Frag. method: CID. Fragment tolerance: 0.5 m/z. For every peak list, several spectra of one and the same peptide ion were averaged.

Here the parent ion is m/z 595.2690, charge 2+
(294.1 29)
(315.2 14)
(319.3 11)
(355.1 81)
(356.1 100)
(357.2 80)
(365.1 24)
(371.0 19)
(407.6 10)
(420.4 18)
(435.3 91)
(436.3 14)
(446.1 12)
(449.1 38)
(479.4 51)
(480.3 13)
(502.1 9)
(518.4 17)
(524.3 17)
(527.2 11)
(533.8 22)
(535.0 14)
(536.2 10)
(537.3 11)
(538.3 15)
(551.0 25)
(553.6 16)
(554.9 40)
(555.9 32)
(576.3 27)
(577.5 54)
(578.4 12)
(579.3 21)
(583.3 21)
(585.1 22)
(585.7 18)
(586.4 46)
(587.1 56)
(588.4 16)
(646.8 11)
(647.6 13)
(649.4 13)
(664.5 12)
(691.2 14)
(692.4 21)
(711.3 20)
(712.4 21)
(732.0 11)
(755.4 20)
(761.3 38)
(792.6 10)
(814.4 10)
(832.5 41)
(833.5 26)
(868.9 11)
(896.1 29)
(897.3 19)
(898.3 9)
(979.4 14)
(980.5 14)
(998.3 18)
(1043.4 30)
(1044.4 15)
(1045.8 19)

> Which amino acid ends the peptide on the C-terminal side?
K = lysine.

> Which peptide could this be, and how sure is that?
- RYDM(ox)ENAFK (0.95)

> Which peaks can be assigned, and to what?
356.1 [b5^2+], 435.3 [b3], 587.1 [precursor-NH3^2+], 479.4 [y4], 586.4 [precursor-H2O^2+], 1043.4 [b8], 294.1 [y2], 896.1 [b7], 365.1 [y3], 755.4 [y6], 711.3 [b5], 897.3 [b7 M+1], 1044.4 [b8 M+1], 436.3 [b3 M+1], 480.3 [y4 M+1]

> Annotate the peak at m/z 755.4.
m/z 755.4 = y6; the last 6 residues (MENAFK), charge 1+.

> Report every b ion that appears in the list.
b3, b5, b7 and b8.

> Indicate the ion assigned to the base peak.
That's b5^2+ at m/z 356.1, in other words the first 5 residues (RYDME), charge 2+.

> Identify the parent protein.
Cytoadherence-linked asexual protein 3.1 (CLAG3.1, O77310), residues 1313 to 1321.